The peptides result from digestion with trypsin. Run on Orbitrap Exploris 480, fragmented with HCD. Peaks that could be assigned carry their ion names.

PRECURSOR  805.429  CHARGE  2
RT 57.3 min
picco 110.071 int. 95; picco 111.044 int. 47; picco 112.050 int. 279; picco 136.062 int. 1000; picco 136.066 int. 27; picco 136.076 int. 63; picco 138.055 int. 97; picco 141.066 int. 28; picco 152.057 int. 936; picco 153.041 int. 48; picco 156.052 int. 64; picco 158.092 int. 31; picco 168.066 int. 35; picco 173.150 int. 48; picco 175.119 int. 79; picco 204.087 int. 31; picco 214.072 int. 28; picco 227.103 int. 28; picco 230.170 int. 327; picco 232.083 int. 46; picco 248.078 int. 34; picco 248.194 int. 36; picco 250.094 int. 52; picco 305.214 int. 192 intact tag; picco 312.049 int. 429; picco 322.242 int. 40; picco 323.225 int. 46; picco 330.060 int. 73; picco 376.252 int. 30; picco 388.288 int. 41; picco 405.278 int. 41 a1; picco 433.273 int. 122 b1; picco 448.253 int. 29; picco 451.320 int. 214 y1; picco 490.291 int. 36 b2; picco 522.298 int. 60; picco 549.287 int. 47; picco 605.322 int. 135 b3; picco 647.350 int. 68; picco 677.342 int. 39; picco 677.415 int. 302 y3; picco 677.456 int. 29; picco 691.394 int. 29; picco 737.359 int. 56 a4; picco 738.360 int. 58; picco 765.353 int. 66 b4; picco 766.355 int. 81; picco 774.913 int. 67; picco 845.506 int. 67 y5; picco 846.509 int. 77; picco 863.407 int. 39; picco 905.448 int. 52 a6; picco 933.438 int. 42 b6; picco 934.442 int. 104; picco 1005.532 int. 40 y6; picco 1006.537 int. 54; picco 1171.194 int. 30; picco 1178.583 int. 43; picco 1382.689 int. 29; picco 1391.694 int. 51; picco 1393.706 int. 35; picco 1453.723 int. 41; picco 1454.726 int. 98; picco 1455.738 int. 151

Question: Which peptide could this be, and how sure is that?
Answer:
  (+304.21)-QGDC(+57.02)PAPEK(+304.21) 99%

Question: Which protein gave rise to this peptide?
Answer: Anosmin-1 (ANOS1, P23352), residues 131 to 139.

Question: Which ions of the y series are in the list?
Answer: y1, y3, y5 and y6.

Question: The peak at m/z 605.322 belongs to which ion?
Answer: That peak, m/z 605.322, is b3: the first 3 residues (QGD), charge 1+.

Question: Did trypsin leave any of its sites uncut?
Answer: No.